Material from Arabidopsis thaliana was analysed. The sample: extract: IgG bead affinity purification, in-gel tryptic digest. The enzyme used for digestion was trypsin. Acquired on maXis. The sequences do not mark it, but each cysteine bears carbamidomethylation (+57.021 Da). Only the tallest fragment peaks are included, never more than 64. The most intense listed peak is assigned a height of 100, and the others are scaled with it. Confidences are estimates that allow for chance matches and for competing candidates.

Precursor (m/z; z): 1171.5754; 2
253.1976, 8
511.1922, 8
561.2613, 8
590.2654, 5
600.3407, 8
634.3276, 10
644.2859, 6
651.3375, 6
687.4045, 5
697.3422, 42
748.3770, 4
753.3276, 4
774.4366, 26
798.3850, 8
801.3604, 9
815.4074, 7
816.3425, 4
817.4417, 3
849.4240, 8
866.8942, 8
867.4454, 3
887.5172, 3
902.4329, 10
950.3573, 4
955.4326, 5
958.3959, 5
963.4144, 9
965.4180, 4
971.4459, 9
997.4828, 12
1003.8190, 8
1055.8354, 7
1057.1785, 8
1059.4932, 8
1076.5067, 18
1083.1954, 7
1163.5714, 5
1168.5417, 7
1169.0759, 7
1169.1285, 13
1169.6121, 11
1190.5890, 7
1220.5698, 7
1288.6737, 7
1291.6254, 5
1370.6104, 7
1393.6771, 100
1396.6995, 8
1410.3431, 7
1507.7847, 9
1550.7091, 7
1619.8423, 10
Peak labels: y6 687.4045 | y7 774.4366 | y8 887.5172 | b6 815.4074 | b7 902.4329 | b9 1076.5067 | b5-H2O 634.3276 | b8-H2O 971.4459 | b13-H2O 1550.7091
Sequence: (+26)-TYLFTYSSSYESLSLDQLAK
Certainty: 40%
Alternative assignments: none in contention
Neutral mass: 2341.136 Da